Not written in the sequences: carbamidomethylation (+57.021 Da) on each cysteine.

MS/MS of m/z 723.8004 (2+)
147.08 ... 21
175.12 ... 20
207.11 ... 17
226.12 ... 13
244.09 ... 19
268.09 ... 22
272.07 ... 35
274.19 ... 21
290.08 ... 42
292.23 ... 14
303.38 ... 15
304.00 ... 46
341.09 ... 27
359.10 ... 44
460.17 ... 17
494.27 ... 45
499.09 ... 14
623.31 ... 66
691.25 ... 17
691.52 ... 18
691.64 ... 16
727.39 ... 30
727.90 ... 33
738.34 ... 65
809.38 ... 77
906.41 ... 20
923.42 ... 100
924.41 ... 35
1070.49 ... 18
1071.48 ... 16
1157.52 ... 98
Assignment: ECSFNADEGYVR
Certainty: high
Modified residues: only the fixed ones
Chemical formula: C60H87N17O23S
Calculated monoisotopic mass: 1445.5881 Da
Precursor mass error: -1.3 ppm
Matched intensity: 64%
Species: Danio rerio
Observed mass: 1445.586 Da
Ions assigned: 175.12 y1, 272.07 b2-H2O, 274.19 y2, 290.08 b2, 359.10 b3-H2O, 494.27 y4, 623.31 y5, 691.25 b6-H2O, 738.34 y6, 809.38 y7, 906.41 y8-NH3, 923.42 y8, 1070.49 y9, 1157.52 y10

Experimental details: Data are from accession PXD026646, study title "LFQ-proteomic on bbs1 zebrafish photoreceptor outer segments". Taxon: Danio rerio. Recorded for this sample: material: photoreceptor outer segments (retina); genotype: bbs1 knockout; time: adult, 5 months; extract: sucrose gradient enriched outer segments. Digestion protease: trypsin. Fragment spectra were generated by HCD and measured on Q Exactive HF.